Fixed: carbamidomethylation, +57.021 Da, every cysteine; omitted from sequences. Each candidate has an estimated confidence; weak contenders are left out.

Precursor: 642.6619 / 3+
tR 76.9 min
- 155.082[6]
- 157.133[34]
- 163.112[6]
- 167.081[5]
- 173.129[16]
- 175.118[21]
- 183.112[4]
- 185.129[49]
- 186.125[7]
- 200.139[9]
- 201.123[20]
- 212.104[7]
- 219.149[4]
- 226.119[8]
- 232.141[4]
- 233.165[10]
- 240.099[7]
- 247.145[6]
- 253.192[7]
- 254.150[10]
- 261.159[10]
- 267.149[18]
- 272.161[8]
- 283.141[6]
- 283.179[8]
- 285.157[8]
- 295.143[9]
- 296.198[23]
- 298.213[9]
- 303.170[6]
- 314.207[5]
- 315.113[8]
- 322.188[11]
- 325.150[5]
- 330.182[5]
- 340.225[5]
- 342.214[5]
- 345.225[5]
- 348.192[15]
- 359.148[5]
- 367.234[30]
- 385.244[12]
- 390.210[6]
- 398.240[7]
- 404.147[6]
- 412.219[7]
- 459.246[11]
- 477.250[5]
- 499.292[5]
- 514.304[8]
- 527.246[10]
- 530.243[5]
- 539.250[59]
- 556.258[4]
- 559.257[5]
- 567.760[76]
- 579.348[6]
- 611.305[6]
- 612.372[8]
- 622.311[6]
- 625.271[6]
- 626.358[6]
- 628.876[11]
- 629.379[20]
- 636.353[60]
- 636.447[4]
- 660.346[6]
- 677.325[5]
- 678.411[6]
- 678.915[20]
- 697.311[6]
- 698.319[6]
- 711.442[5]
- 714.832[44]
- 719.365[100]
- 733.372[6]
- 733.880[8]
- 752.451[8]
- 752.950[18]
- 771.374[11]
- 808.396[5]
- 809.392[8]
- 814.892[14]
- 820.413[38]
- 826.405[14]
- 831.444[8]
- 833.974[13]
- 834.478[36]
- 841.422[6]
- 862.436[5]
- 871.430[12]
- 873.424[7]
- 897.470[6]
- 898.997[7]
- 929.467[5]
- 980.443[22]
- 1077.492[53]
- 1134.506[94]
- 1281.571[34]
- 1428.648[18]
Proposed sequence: LALSIFFGPCTPYHFR (99%)
Mods: only the fixed ones; Formula: C93H132N22O21S; Calculated monoisotopic mass: 1924.9658 Da; Backbone bonds with an ion: 14 of 15; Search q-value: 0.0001; Source protein: Flavin-containing monooxygenase 1 (Fmo1, P50285); Residues: 459-474; Taxon: Mus musculus; Neutral mass: 1924.964 Da
Fragment matches: 175.118 is y1, 322.188 is y2, 459.246 is y3, 622.311 is y4, 719.365 is y5, 820.413 is y6, 980.443 is y7, 1077.492 is y8, 539.250 is y8 2+, 1134.506 is y9, 567.760 is y9 2+, 1281.571 is y10, 1428.648 is y11, 714.832 is y11 2+, 771.374 is y12 2+, 814.892 is y13 2+, 871.430 is y14 2+, 185.129 is b2, 298.213 is b3, 385.244 is b4, 530.243 is y8-H2O 2+, 559.257 is y9-NH3 2+, 862.436 is y14-H2O 2+, 367.234 is b4-H2O, 157.133 is a2, 155.082 is GP internal, 173.129 is LS-CO internal, 183.112 is LS-H2O internal, 201.123 is LS internal, 233.165 is IF-CO internal, 254.150 is ALS-H2O internal, 261.159 is IF internal, 267.149 is FF-CO internal, 272.161 is ALS internal, 295.143 is FF internal, 296.198 is LSI-H2O internal, 314.207 is LSI internal, 315.113 is GPC internal, 330.182 is SIF-H2O internal, 348.192 is SIF internal

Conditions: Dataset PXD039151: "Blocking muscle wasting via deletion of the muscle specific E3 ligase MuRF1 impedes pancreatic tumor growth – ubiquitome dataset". Organism of origin: Mus musculus. Sample details: material: tibialis anterior muscle (pooled); extract: diGly (K-ε-GG) ubiquitin remnant peptide enrichment. Enzymatic digestion was performed using trypsin. Fragmentation by HCD; spectra measured on Orbitrap Fusion Lumos.